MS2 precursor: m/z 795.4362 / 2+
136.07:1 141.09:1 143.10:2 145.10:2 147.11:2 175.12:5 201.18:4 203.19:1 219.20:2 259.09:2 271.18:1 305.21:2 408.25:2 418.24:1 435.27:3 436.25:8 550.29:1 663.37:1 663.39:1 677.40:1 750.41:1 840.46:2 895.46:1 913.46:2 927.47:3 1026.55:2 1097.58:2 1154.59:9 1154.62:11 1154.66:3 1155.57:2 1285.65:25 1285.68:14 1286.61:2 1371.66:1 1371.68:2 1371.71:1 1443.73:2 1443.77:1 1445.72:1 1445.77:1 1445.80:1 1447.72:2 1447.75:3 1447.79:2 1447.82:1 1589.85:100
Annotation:
* 1154.62 = y10
* 436.25 = b1
* 175.12 = y1
* 435.27 = y3
* 927.47 = y7
* 1026.55 = b7
* 913.46 = b6
* 1097.58 = y9
* 408.25 = a1
* 840.46 = y6
* 663.39 = b4
* 677.40 = y5
* 750.41 = b5
* 418.24 = y3-NH3
* 271.18 = y2-NH3
* 550.29 = b3
* 895.46 = b6-H2O
* 136.07 = imm(Y)
Peptide call: [iTRAQ8plex]-MGGLSYLEFLR (confident)
PTMs: an iTRAQ 8-plex tag on the N-terminus
Molecular formula: C66[13C]7H116N17[15N]O19S
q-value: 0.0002
Precursor neutral mass: 1588.858 Da
Order not fixed by the main ion series: F9-L10

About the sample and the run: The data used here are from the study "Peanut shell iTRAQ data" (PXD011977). This one is from Arachis hypogaea. The sample: run type: fraction series; material: shell; extract: high-pH reversed-phase peptide fraction; itraq channels: mixed treatment conditions. Proteins were cut into peptides with trypsin. Instrument for these spectra: TripleTOF 5600.